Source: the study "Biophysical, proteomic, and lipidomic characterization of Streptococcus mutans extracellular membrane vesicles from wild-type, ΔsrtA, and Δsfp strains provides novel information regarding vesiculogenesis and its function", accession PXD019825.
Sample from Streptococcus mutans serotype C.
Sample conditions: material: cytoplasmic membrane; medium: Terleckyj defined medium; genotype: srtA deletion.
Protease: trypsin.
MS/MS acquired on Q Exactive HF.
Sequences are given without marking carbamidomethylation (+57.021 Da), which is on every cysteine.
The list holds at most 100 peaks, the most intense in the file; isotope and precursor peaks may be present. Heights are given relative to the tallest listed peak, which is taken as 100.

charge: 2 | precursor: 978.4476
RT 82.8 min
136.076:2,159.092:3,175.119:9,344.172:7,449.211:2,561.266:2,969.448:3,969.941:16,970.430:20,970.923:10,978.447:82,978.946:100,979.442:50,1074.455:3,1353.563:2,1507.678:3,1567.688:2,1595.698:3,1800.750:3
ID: RYENGYYQFMSGVWR
Confidence in the match: very likely
Molecular formula: C90H122N24O24S
Monoisotopic mass: 1954.8785 Da
Explained intensity: 88%
Backbone bonds with an ion: 4 of 14
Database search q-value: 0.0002
Protein match: Glucosyltransferase-I (gtfB, P08987)
Residues: 1148-1162
Neutral mass: 1954.881 Da
Ions assigned: 136.076 imm. Y, 159.092 imm. W, 175.119 y1+, 344.172 y2-NH3+, 449.211 b3+, 969.448 prec-H2O++, 969.941 prec-NH3++, 978.447 prec++, 978.946 prec++ M+1, 979.442 prec++ M+2, 1074.455 b8+, 1507.678 y12+, 1595.698 b13+